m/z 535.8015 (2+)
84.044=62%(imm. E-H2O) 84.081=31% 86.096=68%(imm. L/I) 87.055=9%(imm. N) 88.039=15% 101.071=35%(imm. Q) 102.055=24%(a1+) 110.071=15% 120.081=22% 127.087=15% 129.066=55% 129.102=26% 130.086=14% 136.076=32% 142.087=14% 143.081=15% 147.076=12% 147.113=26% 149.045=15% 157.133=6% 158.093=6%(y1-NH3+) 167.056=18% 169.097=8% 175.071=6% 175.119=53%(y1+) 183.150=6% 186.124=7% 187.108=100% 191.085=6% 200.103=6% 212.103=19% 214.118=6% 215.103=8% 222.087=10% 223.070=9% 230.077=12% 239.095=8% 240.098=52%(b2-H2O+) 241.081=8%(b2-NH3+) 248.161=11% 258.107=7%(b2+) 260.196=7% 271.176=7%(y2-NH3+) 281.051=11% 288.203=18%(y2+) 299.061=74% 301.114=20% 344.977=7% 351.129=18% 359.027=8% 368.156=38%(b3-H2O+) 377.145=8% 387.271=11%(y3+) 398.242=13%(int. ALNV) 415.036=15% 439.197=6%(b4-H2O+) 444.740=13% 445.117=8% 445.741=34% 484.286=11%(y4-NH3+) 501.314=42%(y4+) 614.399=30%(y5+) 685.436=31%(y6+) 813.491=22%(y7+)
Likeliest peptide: EQQALNVLR, high, 99%
Modifications: none
Molecular formula: C45H79N15O15
Error: +0.4 ppm
Bonds covered: 7 of 8

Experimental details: Digestion of the proteins employed trypsin. MS2 spectra: HCD, acquired on Q Exactive.